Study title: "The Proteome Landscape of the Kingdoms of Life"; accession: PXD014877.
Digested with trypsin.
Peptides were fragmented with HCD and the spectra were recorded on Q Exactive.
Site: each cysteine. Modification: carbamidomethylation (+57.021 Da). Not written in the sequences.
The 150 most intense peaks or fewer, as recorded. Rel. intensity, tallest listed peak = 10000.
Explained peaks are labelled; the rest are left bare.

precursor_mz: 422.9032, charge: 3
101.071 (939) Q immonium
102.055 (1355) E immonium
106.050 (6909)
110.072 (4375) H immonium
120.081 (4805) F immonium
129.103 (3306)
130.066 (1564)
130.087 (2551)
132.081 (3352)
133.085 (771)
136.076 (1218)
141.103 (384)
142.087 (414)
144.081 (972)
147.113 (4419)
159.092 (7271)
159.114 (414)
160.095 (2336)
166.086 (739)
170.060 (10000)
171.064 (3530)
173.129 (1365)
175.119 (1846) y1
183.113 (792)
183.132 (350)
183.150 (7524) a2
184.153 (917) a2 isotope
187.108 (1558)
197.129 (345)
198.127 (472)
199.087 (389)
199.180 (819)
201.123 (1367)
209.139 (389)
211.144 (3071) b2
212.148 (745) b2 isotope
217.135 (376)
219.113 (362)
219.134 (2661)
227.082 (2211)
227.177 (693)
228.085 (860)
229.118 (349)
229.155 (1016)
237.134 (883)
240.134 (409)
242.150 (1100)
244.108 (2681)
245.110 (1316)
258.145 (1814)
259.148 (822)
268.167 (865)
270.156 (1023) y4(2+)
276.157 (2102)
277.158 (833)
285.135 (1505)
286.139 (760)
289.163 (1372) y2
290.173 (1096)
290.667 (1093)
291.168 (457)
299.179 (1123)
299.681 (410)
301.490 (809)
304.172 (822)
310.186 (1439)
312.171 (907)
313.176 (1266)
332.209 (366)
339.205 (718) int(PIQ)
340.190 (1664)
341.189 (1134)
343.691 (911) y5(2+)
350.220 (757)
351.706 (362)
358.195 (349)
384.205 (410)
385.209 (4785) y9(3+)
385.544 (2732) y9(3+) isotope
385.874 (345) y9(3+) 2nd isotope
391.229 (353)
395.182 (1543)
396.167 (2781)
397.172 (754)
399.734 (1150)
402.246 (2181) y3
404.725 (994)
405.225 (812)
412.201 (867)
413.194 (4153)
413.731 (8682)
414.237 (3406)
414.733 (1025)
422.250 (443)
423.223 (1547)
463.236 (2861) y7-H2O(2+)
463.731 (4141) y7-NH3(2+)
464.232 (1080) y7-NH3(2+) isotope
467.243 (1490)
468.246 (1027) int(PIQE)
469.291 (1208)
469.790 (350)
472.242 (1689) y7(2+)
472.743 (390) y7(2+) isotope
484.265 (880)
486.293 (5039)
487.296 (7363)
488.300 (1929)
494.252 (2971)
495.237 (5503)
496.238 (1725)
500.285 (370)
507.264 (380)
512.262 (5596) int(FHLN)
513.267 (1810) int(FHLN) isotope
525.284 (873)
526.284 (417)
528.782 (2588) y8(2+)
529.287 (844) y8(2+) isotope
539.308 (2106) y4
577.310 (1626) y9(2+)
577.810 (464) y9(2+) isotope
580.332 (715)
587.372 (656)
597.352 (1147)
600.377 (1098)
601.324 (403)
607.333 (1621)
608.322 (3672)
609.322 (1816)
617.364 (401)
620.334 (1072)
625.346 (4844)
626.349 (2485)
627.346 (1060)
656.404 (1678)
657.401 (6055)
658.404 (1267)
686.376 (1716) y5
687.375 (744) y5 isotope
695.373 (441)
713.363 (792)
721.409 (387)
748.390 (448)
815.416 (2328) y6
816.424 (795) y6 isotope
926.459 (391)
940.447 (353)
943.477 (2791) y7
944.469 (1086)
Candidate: LPIQEFHLNR
Conf.: 99%
Chemical formula: C58H91N17O15
Calculated mass: 1265.6881 Da
Explained intensity: 28%
Bond coverage: 9 of 9
Order not shown by the fragments: none